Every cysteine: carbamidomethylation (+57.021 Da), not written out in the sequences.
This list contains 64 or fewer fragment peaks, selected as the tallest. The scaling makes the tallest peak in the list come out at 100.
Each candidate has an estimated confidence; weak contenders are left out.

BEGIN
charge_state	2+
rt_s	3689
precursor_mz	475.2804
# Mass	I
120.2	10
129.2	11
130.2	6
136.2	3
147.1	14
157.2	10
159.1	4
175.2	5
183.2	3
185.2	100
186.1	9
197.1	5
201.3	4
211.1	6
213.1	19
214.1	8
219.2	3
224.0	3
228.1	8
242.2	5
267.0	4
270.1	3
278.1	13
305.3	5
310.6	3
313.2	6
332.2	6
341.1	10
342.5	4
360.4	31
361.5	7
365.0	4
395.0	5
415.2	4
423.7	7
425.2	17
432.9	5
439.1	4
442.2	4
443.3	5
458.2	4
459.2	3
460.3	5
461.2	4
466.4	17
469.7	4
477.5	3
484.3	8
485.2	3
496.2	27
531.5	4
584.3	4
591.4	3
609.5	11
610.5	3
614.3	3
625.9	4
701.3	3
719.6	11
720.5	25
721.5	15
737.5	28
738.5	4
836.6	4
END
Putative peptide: LVQIAFMK
Assignment confidence: high, 99%
Other candidates: -
PTMs: none
Theoretical neutral mass: 948.5467 Da
Cleavages seen: 6 of 7
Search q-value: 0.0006
Precursor neutral mass: 948.546 Da
Identified fragments:
a2 185.2
y6 737.5
y4 496.2
b2 213.1
y3 425.2
parent-H2O++ 466.4
y1 147.1
y2 278.1
y5 609.5
b3 341.1
imm. F 120.2
a3 313.2
y6 isotope 738.5
y5 isotope 610.5

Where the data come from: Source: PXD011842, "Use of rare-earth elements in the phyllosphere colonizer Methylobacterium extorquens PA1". Organism(s): Methylorubrum extorquens PA1. The sample: strain: PA1; material: bacterial cells; setting: in planta (Arabidopsis thaliana phyllosphere). Peptides were produced with trypsin as the protease. How were the spectra acquired? On Orbitrap Fusion, using HCD. Fragments were measured at unit resolution, so match them within 0.5 m/z.